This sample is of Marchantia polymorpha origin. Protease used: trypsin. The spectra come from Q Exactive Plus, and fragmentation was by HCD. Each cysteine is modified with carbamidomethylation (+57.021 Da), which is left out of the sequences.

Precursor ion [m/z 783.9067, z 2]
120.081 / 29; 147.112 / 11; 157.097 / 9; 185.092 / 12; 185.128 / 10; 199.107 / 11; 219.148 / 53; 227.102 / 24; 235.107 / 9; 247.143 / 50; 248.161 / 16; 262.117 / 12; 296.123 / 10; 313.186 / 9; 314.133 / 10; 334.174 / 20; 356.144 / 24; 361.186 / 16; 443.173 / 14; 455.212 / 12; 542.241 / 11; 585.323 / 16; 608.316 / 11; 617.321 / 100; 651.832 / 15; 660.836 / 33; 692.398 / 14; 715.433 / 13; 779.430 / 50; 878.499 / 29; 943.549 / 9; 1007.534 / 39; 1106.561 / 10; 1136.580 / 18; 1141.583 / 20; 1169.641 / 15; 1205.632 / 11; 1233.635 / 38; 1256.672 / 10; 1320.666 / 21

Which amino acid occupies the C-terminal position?
K (lysine).

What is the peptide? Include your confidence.
VFSPEEVSAM[Oxidation]ILTK
Match confidence: 99%

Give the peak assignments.
mz,ion
120.081,imm(F)
147.112,y(1)
157.097,SP-28 internal
185.092,SP internal
199.107,PE-28 internal
219.148,a(2)
227.102,PE internal
235.107,FS internal
247.143,b(2)
248.161,y(2)
296.123,SPE-18 internal
314.133,SPE internal
334.174,b(3)
356.144,PEE internal
443.173,SPEE internal
455.212,PEEV internal
542.241,PEEVS internal
585.323,y(11)-64^2
608.316,y(11)-18^2
617.321,y(11)^2
651.832,y(12)-18^2
660.836,y(12)^2
692.398,y(6)
715.433,y(7)-64
779.430,y(7)
878.499,y(8)
1007.534,y(9)
1136.580,y(10)
1169.641,y(11)-64
1233.635,y(11)
1256.672,y(12)-64
1320.666,y(12)

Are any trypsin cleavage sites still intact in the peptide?
Missed cleavages: none.

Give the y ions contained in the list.
y1, y2, y6, y7, y8, y9, y10, y11 and y12.

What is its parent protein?
Uncharacterized protein (AXG93_4324s1140, A0A176VZV9), residues 140 to 153.

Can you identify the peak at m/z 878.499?
Ion: y(8). m/z: 878.499. Corresponds to the last 8 residues (VSAMILTK), charge 1+.